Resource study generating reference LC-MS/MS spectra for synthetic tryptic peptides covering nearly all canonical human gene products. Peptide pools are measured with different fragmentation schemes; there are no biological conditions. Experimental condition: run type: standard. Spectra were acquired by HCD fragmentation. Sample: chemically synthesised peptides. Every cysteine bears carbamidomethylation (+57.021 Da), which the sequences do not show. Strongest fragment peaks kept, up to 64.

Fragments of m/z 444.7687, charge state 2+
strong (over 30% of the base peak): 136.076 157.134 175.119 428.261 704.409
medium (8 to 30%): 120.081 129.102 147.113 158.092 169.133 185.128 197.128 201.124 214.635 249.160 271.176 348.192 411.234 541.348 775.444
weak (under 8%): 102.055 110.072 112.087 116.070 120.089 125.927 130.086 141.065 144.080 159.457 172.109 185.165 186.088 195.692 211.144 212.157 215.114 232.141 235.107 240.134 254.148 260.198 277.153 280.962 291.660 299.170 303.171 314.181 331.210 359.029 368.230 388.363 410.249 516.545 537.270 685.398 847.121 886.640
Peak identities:
175.119 y1 +R
232.141 y2 +G
331.210 y3 +V
428.261 y4 +P
214.635 y4++
541.348 y5 +L
271.176 y5++
704.409 y6 +Y
775.444 y7 +A
185.128 b2 +LA
348.192 b3 +Y
158.092 y1-NH3
215.114 y2-NH3
314.181 y3-NH3
410.249 y4-H2O
411.234 y4-NH3
157.134 a2
169.133 internal PV-CO
197.128 internal PV
211.144 internal LP
235.107 internal AY
249.160 internal YL-CO
254.148 internal PVG
277.153 internal YL
112.087 R-NH3 immonium
136.076 Y immonium
Peptide matches:
1. LAYLPVGR | 0.99
Monoisotopic mass: 887.5229 Da
Share of listed intensity explained: 79%
Order taken from the database: none